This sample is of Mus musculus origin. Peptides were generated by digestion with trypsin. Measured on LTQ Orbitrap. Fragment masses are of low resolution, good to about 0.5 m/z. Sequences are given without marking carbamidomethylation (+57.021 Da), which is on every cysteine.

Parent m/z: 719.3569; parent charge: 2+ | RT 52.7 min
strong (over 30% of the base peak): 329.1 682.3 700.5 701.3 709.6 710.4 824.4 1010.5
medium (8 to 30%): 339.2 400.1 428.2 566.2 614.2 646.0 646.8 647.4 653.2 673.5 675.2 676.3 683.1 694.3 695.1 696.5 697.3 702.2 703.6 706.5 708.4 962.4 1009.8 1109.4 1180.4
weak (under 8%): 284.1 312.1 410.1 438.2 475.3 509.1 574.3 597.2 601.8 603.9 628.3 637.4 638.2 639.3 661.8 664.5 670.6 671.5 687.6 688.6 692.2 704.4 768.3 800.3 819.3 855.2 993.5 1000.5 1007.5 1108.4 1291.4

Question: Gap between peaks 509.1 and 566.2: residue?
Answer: For a gap of 57.1, the match is glycine (G), with residue mass 57.0.

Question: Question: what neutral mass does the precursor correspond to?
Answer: 1436.699 Da, found by subtracting 1.00728 from the m/z and multiplying the difference by 2.

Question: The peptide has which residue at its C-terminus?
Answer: Arginine, written R.

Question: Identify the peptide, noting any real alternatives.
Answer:
  CPAVWNGSGAVSAR(+6.02) [0.99]

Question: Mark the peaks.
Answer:
b3	329.1
y3	339.2
a4	400.1
b4-H2O	410.1
b4	428.2
y4	438.2
y5	509.1
y6	566.2
b5	614.2
y13++	639.3
y7	653.2
y8-H2O	692.2
b7-NH3	768.3
y9	824.4
b8-NH3	855.2
y10-NH3	993.5
b10	1000.5
y10	1010.5
y11	1109.4
y12	1180.4